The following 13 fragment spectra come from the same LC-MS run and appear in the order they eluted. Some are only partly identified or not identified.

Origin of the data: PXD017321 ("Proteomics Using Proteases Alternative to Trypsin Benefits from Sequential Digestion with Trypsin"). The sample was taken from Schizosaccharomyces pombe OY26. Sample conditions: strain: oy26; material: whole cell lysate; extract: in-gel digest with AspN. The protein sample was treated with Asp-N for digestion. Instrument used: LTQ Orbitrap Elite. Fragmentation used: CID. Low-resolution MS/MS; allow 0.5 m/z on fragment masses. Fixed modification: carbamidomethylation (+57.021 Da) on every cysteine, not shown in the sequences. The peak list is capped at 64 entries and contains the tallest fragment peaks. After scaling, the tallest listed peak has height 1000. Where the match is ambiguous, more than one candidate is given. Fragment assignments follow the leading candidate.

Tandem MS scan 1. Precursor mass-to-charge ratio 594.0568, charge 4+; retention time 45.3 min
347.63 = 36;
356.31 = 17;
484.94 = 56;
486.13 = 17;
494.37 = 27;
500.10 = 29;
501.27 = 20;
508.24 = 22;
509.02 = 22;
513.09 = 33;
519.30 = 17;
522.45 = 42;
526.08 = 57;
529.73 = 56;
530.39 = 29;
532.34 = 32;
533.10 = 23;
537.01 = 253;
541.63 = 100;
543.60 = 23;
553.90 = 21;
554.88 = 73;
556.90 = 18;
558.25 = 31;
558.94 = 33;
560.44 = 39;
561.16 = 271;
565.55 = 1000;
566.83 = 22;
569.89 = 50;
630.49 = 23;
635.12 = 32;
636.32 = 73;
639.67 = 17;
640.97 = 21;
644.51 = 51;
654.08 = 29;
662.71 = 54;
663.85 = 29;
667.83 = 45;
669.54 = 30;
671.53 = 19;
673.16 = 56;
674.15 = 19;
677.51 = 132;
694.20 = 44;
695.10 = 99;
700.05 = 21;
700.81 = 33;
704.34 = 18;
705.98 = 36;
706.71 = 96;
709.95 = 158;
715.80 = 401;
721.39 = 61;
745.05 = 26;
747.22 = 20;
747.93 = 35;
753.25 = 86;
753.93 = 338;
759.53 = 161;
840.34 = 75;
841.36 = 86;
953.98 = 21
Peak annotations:
y6: 694.20
b9^2+: 537.01
b12^2+ +SKT: 695.10
y19^3+ or b19^3+: 715.80
Top hit: DLKQFRQVGSKTPGHPETHNP
Estimated probability: 99%
Other candidates: nothing close
Mods: none | Precursor error: -0.2 ppm | Bond coverage: 3 of 20

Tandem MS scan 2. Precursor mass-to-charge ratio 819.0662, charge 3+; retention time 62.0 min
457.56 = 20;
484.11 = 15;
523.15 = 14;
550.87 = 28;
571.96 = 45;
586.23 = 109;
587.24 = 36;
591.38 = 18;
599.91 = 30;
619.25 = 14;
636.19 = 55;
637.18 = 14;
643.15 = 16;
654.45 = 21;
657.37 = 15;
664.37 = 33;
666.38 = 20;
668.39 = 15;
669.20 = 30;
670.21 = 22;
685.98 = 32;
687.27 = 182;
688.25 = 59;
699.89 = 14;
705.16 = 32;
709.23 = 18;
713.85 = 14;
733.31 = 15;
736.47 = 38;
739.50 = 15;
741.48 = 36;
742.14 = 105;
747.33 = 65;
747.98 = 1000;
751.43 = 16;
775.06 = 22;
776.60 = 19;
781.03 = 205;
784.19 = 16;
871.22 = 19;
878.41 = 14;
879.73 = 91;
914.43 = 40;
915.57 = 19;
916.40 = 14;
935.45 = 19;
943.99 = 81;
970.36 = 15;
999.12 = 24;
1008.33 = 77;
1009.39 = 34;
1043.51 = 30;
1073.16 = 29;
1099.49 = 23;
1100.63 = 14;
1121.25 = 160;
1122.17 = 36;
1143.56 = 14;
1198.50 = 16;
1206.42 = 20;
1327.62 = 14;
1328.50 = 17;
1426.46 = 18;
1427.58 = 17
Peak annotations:
y5: 586.23
y6 +T: 687.27
y8 +VK: 914.43
y9 +E: 1043.51
y10^2+ +V: 571.96
y11^2+ +E: 636.19
y12^2+ +V: 685.98
y15^2+ +EEE: 879.73
y19^2+: 1121.25
y19^3+: 747.98
y20^3+ +V: 781.03
y6-H2O: 669.20
y13-H2O^2+: 741.48
y17-H2O^2+: 999.12
y5 isotope: 587.24
y6 isotope: 688.25
y8 isotope: 915.57
Top hit: DVPEEKEEEVEVEVKTPNARE
Estimated probability: 99%
Other candidates: nothing close
Mods: none | Precursor error: +0.2 ppm | Bond coverage: 10 of 20

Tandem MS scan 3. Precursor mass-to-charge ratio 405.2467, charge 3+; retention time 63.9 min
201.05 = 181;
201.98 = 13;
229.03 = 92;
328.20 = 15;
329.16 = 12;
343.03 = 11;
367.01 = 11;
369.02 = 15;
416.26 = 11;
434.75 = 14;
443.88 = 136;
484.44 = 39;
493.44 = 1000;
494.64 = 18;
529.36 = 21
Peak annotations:
y4: 529.36
y8^2+: 443.88
y9^2+ +V: 493.44
b2 +DI: 229.03
y9-H2O^2+: 484.44
a2: 201.05
Top hit: DIVGKTAIRIQ
Estimated probability: 90%
Other candidates: nothing close
Mods: none | Precursor error: -0.6 ppm | Bond coverage: 3 of 10

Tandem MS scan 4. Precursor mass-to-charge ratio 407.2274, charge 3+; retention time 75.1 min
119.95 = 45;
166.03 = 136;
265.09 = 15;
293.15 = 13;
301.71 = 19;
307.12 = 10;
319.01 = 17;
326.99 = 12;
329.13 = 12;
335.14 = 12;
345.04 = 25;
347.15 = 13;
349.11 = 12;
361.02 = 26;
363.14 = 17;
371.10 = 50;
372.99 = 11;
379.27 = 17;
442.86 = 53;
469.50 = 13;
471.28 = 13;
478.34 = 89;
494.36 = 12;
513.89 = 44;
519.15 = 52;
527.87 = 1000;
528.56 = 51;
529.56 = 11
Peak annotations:
y1 +F: 166.03
b8^2+: 442.86
b9^2+ +A: 478.34
b10^2+ +V: 527.87
imm(F): 119.95
Top hit: DKKNDAIVAVF
Estimated probability: 90%
Other candidates: nothing close
Mods: none | Precursor error: -0.4 ppm | Bond coverage: 3 of 10

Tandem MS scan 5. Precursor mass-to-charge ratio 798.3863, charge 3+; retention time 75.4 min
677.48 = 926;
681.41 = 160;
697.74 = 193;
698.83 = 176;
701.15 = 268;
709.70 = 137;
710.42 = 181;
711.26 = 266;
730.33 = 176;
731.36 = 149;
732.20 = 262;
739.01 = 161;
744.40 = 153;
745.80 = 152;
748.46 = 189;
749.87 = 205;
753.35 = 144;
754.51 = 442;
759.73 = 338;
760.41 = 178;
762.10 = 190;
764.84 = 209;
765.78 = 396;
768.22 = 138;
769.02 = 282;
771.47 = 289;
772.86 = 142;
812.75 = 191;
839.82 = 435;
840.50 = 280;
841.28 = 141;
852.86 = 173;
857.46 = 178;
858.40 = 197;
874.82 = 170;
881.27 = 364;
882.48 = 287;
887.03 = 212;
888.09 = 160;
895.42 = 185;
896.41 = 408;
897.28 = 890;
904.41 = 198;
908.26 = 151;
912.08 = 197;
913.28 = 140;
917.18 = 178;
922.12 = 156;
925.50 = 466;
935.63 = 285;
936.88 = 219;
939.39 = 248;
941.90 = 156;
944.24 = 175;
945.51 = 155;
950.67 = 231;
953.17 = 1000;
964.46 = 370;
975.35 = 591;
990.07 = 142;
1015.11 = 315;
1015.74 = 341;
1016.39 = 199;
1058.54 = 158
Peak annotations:
y15^2+: 881.27
y17^2+ +TS: 975.35
b15^2+: 839.82
b16^2+ +I: 896.41
b17^2+ +I: 953.17
Top hit: DSLETSHAFSRACSEIIKNEV
Estimated probability: 90%
Other candidates: nothing close
Mods: only the fixed ones | Precursor error: +1.7 ppm | Bond coverage: 5 of 20

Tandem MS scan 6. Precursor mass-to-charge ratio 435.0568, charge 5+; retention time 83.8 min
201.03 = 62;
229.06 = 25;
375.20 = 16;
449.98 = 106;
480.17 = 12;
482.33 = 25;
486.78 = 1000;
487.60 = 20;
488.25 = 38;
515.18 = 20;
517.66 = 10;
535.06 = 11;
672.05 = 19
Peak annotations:
y3 +SIR: 375.20
y4 +L: 488.25
y8^2+: 486.78
b2 +DL: 229.06
a2: 201.03
Top hit: DLFIRITPDKENKILSIR
Estimated probability: 60%
Other candidates: nothing close

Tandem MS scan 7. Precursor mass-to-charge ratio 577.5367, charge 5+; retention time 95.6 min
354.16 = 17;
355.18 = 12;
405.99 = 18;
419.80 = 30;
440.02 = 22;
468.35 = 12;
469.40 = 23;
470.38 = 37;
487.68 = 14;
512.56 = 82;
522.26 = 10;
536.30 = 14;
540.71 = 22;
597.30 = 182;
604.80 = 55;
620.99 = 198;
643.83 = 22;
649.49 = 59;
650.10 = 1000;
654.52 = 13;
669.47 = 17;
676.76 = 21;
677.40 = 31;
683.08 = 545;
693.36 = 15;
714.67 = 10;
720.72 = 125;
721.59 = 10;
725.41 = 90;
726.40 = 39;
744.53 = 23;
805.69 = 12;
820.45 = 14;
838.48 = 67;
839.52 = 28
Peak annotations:
y15^3+: 597.30
y16^3+ +A: 620.99
y17^3+ +S: 650.10
y18^3+ +V: 683.08
y19^3+ +L: 720.72
b4: 470.38
b7 +PSA: 725.41
b8^2+ +L: 419.80
b9^2+ +V: 469.40
b10^2+ +S: 512.56
b12^2+ +AL: 604.80
Top hit: DKLLPSALVSALNEDGRRHVTLLPRL
Estimated probability: 90%
Other candidates: nothing close
Mods: none | Precursor error: +0.6 ppm | Bond coverage: 7 of 25

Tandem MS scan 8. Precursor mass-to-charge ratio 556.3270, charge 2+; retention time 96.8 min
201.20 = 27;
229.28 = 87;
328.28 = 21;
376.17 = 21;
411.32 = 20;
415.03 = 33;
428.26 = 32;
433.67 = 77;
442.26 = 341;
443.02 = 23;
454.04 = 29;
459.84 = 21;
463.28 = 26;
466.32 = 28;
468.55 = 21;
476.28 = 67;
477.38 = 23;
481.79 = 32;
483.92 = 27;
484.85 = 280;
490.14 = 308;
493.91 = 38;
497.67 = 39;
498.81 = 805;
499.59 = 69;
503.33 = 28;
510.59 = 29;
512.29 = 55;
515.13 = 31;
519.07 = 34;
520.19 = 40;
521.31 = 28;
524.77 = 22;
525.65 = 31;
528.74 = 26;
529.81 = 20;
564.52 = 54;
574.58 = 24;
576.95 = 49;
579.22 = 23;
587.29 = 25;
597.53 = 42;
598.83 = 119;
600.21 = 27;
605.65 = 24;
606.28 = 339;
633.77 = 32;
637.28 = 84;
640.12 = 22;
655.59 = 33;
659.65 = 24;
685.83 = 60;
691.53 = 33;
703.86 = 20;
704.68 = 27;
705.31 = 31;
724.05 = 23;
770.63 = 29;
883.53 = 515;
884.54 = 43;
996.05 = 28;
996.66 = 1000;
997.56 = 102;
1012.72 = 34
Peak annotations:
y2 +LP: 229.28
y5 +LLG: 512.29
b2 +LS: 201.20
b5 +RDQ: 600.21
b8 +LLG: 883.53
b8^2+: 442.26
b9 +L: 996.66
b9^2+: 498.81
b8 isotope: 884.54
b9 isotope: 997.56
Top hit: LSRDQLLGLP
Estimated probability: 90%
Other candidates: DIASRLNLLP, 10%
The fragments do not clearly separate these candidates.
Mods: none | Precursor error: -0.2 ppm | Bond coverage: 4 of 9

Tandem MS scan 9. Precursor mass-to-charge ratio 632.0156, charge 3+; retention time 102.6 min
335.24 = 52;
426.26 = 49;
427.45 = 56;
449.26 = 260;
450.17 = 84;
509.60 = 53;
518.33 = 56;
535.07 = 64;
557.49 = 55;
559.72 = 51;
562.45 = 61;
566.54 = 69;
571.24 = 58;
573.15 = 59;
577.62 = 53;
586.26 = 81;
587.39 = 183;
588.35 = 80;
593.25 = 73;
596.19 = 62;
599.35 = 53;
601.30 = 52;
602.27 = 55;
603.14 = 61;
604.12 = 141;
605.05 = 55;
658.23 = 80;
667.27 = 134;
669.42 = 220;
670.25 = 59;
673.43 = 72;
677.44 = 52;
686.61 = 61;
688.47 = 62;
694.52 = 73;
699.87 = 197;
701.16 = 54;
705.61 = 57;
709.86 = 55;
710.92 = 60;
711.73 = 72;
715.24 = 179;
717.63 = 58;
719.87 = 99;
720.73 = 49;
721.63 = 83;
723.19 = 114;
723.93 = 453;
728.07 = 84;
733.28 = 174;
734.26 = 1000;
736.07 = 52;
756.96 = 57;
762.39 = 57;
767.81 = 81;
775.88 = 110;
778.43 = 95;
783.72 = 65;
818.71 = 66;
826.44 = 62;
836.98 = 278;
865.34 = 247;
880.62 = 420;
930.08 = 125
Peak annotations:
y4: 449.26
y5 +L: 562.45
y7 +YT: 826.44
b5: 586.26
b12^2+: 667.27
b16^2+: 865.34
y4 isotope: 450.17
Top hit: DTLKQIGKALYTLPEGF
Estimated probability: 90%
Other candidates: nothing close
Mods: none | Precursor error: +0.1 ppm | Bond coverage: 5 of 16

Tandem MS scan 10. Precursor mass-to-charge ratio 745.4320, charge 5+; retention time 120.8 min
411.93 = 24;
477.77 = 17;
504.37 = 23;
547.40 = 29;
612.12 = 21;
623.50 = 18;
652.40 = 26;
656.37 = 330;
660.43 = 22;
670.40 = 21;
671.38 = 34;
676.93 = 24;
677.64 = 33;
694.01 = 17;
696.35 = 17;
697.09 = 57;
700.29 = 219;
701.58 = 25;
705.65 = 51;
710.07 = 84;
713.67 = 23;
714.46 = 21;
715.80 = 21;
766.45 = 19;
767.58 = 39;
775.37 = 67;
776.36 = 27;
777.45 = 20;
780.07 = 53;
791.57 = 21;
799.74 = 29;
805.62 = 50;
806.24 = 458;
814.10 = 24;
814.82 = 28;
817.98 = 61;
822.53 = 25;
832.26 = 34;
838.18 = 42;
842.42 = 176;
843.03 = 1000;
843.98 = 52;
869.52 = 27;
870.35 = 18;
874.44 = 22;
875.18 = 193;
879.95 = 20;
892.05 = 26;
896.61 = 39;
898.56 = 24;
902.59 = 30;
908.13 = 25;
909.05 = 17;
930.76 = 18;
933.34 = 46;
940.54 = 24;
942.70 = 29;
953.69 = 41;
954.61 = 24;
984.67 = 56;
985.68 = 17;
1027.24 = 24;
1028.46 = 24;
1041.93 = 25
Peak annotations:
y6: 671.38
y8 +PK: 896.61
y9 +G: 953.69
b4: 504.37
b6 +GV: 660.43
b7 +D: 775.37
b7 isotope: 776.36
y9 isotope: 954.61
Top hit: DLKFGVDARASLLTGVDTLARAVSVTLGPKGRNVLI
Estimated probability: 90%
Other candidates: nothing close
Mods: none | Precursor error: +0.8 ppm | Bond coverage: 6 of 35

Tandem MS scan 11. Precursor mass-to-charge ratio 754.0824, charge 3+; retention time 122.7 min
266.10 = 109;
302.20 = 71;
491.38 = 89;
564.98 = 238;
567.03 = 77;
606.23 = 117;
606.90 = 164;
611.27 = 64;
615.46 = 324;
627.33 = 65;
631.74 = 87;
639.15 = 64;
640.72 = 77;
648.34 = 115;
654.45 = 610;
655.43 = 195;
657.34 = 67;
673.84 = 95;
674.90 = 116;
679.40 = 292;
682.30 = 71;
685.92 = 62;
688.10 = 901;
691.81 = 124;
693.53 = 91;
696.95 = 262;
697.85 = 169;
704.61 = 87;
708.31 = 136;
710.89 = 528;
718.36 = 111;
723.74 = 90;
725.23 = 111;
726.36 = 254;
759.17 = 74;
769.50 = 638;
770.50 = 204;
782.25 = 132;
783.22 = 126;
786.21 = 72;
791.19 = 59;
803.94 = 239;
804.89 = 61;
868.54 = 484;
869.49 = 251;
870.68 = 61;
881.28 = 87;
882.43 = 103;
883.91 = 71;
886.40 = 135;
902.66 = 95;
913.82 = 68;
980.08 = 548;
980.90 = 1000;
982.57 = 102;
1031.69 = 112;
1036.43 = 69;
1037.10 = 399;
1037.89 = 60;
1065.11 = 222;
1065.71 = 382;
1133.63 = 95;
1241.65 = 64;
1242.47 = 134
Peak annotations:
y3 +LGL: 302.20
y6 +PVR: 654.45
y7 +D: 769.50
y8 +V: 868.54
y9 +Y: 1031.69
y10^2+ +T: 567.03
y11^2+ +F: 640.72
y13^2+ +AV: 725.23
b6: 682.30
b8 +EA: 882.43
b9^2+ +V: 491.38
b10^2+ +F: 564.98
b11^2+ +T: 615.46
b12^2+ +Y: 696.95
b14^2+ +VD: 803.94
b17^2+ +PVR: 980.08
b18^2+ +L: 1036.43
b19^2+ +G: 1065.11
b12-H2O^2+: 688.10
y6 isotope: 655.43
y7 isotope: 770.50
y8 isotope: 869.49
Top hit: DVTRPIEAVFTYVDPVRLGL
Estimated probability: 99%
Other candidates: nothing close
Mods: none | Precursor error: -0.4 ppm | Bond coverage: 12 of 19

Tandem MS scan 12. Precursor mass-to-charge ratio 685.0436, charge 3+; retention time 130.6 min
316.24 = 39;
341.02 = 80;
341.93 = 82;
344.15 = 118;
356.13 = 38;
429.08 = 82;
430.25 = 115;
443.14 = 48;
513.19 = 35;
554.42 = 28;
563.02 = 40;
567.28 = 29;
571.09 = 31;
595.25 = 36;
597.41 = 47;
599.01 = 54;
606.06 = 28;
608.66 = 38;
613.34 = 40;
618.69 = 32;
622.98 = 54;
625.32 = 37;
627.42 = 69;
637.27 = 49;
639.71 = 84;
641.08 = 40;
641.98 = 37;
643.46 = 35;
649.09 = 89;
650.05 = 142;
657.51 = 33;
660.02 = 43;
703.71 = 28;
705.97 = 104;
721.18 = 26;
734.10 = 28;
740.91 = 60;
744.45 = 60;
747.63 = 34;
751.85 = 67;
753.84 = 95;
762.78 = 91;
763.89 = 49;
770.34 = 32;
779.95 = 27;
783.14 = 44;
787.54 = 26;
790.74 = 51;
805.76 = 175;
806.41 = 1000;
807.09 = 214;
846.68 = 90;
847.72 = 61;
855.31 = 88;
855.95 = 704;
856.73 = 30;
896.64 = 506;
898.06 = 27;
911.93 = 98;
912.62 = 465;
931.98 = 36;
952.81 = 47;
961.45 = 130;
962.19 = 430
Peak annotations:
y11^2+: 599.01
y13^2+ +IT: 705.97
y14^2+ +L: 762.78
y15^2+ +S: 806.41
y16^2+ +V: 855.95
y17^2+ +L: 911.93
b3 +DDL: 344.15
b4 +V: 443.14
b18^2+: 961.45
b6-H2O: 625.32
a3: 316.24
b16^2+ or y16-H2O^2+: 846.68
Top hit: DDLVSLITAAHKAGIWVML
Estimated probability: 99%
Other candidates: nothing close
Mods: none | Precursor error: +0.6 ppm | Bond coverage: 7 of 18

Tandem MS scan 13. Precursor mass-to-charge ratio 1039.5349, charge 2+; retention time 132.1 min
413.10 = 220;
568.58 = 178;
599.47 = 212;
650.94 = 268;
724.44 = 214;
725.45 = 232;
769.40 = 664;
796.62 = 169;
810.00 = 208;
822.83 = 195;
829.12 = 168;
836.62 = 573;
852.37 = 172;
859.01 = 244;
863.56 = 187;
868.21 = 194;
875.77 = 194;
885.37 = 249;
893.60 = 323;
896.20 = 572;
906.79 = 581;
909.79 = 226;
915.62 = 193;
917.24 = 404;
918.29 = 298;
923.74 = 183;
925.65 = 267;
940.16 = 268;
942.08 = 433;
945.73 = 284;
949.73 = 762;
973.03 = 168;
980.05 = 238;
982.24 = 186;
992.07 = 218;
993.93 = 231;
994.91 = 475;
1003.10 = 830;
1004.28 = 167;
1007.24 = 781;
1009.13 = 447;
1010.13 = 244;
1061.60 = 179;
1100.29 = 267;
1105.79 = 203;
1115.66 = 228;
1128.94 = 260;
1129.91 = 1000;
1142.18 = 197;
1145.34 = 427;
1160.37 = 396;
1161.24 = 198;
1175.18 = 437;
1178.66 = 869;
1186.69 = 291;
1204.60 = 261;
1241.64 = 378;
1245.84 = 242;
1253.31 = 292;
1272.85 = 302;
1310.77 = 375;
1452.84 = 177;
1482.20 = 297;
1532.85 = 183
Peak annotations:
y8: 925.65
b7: 769.40
b14: 1452.84
y11-H2O: 1204.60
Top hit: DQIPIAMSPLSNNALFLAY
Estimated probability: 45%
Other candidates: nothing close